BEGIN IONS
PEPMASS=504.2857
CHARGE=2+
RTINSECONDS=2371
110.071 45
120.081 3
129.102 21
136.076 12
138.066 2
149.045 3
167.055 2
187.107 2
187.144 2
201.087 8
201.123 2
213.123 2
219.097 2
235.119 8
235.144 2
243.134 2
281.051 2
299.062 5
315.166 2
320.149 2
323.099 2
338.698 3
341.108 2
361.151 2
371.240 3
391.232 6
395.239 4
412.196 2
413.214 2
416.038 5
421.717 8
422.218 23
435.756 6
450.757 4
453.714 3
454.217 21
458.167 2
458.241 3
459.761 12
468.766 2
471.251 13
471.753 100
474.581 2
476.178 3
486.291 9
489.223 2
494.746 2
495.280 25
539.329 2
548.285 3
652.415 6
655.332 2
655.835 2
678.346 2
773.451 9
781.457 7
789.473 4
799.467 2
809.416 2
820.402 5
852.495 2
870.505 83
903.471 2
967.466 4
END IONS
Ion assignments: y2 = 219.097, y7 = 773.451, y8 = 870.505, y8++ = 435.756, b2 = 235.119, b6++ = 338.698, b7 = 789.473, b7++ = 395.239, b8++ = 459.761, y2-H2O = 201.087, y8-H2O = 852.495, b8-H2O++ = 450.757, precursor-H2O++ = 495.280, internal-IE = 243.134, internal-RLT = 371.240, internal-PARLT = 539.329, internal-PARLTI = 652.415, immonium H = 110.071
Top candidate: HPARLTIEA - 0.99
Elemental formula: C44H74N14O13 | Share of listed intensity explained: 42% | Backbone bonds with an ion: 5 of 8 | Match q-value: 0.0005 | Protein's organism: Homo sapiens | Observed mass: 1006.557 Da | Stretches of unproven order: A3-T6

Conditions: This one is from Homo sapiens. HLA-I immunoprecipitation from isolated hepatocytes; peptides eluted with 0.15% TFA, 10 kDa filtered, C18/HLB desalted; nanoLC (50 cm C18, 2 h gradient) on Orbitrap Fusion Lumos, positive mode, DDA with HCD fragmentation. The sample: extract: HLA-I bound peptides (immunoprecipitation). Data were acquired on peptides that had not been treated with a protease. Tandem mass spectra were obtained on Orbitrap Fusion Lumos by means of HCD fragmentation.